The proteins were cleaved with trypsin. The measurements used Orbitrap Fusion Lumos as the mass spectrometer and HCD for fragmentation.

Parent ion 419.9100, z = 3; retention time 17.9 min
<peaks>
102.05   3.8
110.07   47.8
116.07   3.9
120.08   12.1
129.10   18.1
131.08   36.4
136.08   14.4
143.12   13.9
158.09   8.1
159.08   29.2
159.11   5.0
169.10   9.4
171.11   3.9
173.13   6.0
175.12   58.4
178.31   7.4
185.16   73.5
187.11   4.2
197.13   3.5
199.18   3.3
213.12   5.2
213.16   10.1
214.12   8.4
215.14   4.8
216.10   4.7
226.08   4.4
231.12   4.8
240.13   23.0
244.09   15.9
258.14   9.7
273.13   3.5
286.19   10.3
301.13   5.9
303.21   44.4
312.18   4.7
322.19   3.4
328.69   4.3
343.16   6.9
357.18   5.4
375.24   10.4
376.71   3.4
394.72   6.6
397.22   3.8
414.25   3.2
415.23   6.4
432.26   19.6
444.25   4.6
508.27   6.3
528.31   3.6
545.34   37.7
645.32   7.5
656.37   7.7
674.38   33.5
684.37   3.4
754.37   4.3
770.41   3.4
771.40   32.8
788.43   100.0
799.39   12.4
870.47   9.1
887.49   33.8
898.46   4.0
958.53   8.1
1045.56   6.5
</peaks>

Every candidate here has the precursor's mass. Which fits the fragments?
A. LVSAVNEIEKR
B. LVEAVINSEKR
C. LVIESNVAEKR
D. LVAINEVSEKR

Answer: A

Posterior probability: 0.99
Ions assigned: 175.12 (y1); 303.21 (y2); 432.26 (y3); 545.34 (y4); 674.38 (y5); 788.43 (y6); 394.72 (y6++); 887.49 (y7); 444.25 (y7++); 958.53 (y8); 1045.56 (y9); 213.16 (b2); 158.09 (y1-NH3); 286.19 (y2-NH3); 414.25 (y3-H2O); 415.23 (y3-NH3); 528.31 (y4-NH3); 656.37 (y5-H2O); 328.69 (y5-H2O++); 770.41 (y6-H2O); 771.40 (y6-NH3); 870.47 (y7-NH3); 185.16 (a2); 131.08 (int(SA-CO)); 143.12 (int(AV-CO)); 159.08 (int(SA)); 159.11 (int(VS-CO)); 169.10 (int(VS-H2O)); 171.11 (int(AV)); 187.11 (int(VS)); 214.12 (int(VN)); 216.10 (int(NE-CO)); 226.08 (int(NE-H2O)); 240.13 (int(EK-H2O)); 244.09 (int(NE)); 258.14 (int(EK)); 343.16 (int(VNE)); 357.18 (int(NEI)); 102.05 (imm(E))